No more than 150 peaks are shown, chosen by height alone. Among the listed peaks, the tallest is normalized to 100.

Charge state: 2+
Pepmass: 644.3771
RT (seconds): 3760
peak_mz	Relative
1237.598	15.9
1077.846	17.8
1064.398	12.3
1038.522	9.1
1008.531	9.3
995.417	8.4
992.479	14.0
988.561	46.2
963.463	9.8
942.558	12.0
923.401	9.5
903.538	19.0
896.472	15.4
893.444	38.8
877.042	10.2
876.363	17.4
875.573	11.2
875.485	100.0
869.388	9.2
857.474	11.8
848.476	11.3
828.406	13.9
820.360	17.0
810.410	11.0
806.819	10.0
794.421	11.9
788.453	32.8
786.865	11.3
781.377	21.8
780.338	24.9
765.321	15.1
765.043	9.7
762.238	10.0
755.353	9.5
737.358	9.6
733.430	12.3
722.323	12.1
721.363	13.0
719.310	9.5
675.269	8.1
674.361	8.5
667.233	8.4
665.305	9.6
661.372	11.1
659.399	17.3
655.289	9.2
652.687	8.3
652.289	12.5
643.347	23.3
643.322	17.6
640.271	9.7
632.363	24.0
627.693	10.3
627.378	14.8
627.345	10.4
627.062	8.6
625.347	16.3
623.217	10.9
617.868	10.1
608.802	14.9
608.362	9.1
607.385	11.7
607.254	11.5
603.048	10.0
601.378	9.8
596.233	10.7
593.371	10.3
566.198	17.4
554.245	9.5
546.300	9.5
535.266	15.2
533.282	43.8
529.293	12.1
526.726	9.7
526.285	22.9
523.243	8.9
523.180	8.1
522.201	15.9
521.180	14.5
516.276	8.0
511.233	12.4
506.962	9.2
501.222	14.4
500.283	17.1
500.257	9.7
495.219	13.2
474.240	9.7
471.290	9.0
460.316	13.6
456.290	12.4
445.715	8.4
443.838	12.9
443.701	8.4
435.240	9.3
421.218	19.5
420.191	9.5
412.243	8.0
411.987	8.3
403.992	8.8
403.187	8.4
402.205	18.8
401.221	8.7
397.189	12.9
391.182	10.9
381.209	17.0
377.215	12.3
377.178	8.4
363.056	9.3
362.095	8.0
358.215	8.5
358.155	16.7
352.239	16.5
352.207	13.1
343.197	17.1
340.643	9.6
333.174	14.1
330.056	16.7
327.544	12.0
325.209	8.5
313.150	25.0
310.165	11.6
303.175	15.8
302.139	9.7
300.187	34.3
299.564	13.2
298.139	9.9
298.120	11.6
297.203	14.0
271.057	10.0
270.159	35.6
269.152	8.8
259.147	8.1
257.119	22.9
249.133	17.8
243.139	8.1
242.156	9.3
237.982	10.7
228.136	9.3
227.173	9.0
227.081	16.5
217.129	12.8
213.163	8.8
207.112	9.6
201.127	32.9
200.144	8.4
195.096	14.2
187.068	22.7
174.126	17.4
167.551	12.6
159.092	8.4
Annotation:
mz,ion
333.174,y3
632.363,y6
788.453,y8
875.485,y9
988.561,y10
201.127,b2
300.187,b3
402.205,y4-H2O
403.187,y4-NH3
516.276,y5-NH3
857.474,y9-H2O
Best candidate: SIVISGVVLSDAK
Confidence: 0.99
Other contenders: none
Calculated mass: 1286.7446 Da; Matched intensity: 16%; Bond coverage: 6 of 12

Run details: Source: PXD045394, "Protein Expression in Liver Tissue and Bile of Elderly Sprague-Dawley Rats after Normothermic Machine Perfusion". Material from Rattus norvegicus was analysed. The sample: strain: Sprague-Dawley; material: liver tissue. Protein cleavage by trypsin. Instrument for these spectra: impact II.